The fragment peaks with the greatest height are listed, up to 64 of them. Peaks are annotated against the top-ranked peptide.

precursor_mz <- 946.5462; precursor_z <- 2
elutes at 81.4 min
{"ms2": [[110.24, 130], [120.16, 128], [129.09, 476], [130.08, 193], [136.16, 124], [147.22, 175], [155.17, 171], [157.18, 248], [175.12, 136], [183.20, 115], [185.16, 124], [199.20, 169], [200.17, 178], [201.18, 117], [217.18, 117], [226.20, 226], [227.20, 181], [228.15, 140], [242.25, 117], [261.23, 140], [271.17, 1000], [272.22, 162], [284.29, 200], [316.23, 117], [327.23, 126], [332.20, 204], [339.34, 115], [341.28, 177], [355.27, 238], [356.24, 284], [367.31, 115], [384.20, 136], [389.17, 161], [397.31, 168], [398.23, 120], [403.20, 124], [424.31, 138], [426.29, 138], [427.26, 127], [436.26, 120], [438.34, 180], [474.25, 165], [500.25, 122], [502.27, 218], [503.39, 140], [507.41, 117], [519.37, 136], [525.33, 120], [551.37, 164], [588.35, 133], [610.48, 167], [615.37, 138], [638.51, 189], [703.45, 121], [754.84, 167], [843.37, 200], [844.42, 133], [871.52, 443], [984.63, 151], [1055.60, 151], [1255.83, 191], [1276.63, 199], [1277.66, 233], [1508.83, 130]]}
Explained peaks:
m/z 129.09: a2
m/z 147.22: y1
m/z 157.18: b2
m/z 271.17: b3
m/z 356.24: a4
m/z 367.31: b4-NH3
m/z 384.20: b4
m/z 519.37: y4
m/z 703.45: y6
m/z 871.52: y8
m/z 984.63: y9
m/z 1055.60: y10
m/z 1255.83: y12
m/z 1508.83: y15
Match: GVNLPGVSIALPALAEKDK (confidence 99%)
Monoisotopic mass: 1891.0779 Da
Error: -0.0 ppm
Explained intensity: 33%
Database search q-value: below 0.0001
Residues the ladder does not order: G1-V2, P5-V7, S8-I9, P12-A13, L14-A15, E16-D18

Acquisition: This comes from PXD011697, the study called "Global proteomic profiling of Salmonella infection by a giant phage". organism=Salmonella phage SPN3US. The protease used was trypsin. The mass spectrometer was Orbitrap Fusion Lumos. Fragment masses are of low resolution, good to about 0.5 m/z.